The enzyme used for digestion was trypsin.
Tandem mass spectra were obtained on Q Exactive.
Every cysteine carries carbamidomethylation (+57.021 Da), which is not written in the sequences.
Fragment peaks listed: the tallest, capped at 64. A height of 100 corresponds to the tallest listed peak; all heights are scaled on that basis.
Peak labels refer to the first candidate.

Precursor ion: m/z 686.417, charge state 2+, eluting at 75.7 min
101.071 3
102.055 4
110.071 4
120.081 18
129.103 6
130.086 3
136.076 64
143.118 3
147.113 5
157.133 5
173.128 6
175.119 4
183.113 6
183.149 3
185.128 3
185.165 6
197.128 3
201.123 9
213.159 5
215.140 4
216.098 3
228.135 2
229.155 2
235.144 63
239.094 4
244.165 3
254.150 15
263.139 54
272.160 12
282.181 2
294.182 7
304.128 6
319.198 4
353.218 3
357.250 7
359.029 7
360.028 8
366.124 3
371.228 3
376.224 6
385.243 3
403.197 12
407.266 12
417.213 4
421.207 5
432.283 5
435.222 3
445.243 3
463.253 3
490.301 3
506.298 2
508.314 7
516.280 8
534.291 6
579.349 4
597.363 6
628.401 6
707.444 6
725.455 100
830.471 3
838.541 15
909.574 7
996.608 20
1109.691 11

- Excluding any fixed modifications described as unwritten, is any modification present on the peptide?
  No reportable modification.

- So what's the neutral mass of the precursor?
  A neutral mass of 1370.819 Da follows from (m/z − 1.00728) × 2.

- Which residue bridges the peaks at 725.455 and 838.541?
  gap=113.086; residue=leucine or isoleucine (L/I); residue mass=113.084

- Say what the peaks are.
  147.113 y1 +K | 319.198 y3 +TA | 432.283 y4 +L | 628.401 y6 +PV | 725.455 y7 +P | 838.541 y8 +I | 909.574 y9 +A | 996.608 y10 +S | 1109.691 y11 +I | 263.139 b2 +YV | 376.224 b3 +I | 463.253 b4 +S | 534.291 b5 +A | 129.103 y1-H2O | 130.086 y1-NH3 | 201.123 y2-NH3 | 707.444 y7-H2O | 445.243 b4-H2O | 516.280 b5-H2O | 235.144 a2 | 506.298 a5 | 157.133 internal AI-CO | 185.128 internal AI | 185.165 internal VI-CO | 197.128 internal PV | 213.159 internal VI | 215.140 internal LT | 254.150 internal ISA-H2O | 272.160 internal ISA | 282.181 internal AIP | 294.182 internal PPV | 371.228 internal VISA | 385.243 internal ISAI | 407.266 internal IPPV | 508.314 internal PPVLT | 579.349 internal PPVLTA | 136.076 imm(Y)

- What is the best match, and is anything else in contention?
  YVISAIPPVLTAK (secure, 99%)